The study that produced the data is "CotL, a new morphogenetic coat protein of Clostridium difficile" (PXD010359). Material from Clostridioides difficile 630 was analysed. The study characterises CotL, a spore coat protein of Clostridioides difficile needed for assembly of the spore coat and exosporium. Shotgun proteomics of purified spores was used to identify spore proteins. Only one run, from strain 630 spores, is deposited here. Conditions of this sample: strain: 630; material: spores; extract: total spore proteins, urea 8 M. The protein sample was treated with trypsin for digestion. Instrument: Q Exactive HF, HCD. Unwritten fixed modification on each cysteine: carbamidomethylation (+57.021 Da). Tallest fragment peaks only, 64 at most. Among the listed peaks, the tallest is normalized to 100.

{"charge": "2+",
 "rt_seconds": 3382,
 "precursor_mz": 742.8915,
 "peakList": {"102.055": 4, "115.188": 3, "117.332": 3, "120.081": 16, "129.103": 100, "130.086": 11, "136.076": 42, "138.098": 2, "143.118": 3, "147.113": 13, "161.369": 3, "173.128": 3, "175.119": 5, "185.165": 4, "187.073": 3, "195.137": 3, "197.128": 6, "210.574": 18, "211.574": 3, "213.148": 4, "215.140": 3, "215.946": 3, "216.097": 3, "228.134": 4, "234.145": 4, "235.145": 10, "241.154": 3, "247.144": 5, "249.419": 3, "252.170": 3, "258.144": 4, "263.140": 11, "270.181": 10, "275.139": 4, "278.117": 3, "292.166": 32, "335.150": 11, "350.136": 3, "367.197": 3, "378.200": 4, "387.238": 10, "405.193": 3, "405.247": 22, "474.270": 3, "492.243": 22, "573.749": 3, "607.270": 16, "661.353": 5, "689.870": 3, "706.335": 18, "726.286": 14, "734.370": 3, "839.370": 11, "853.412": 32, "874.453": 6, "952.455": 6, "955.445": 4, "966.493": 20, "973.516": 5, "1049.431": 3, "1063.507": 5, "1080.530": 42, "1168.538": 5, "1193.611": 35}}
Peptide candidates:
* YKINLFVDNGSSK | very strong, 99%
Modifications: none; Molecular formula: C67H105N17O21; Theoretical neutral mass: 1483.7671 Da; Precursor error: +0.9 ppm; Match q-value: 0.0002; Protein: endopeptidase La (CD630_05640, Q189A7); Precursor neutral mass: 1483.768 Da; Order not fixed by the main ion series: G10-S11
Fragment annotation: 120.081 = immonium F; 129.103 = y1-H2O; 130.086 = y1-NH3; 136.076 = immonium Y; 147.113 = y1; 228.134 = internal-IN; 234.145 = y2; 247.144 = internal-FV; 275.139 = b2-NH3; 292.166 = b2; 378.200 = y4; 387.238 = b3-H2O; 405.247 = b3; 474.270 = internal-NLFV; 492.243 = y5; 607.270 = y6; 661.353 = y12++; 706.335 = y7; 734.370 = parent-NH3++; 853.412 = y8; 966.493 = y9; 1063.507 = y10-NH3; 1080.530 = y10; 1193.611 = y11
Apparently also in the isolation window: GSATSELIFEDCR, 2+, precursor 742.84. Ions: 175.119 = y1; 216.097 = b3; 335.150 = y2; 726.286 = y5; 839.370 = y6; 952.455 = y7; 1168.538 = y9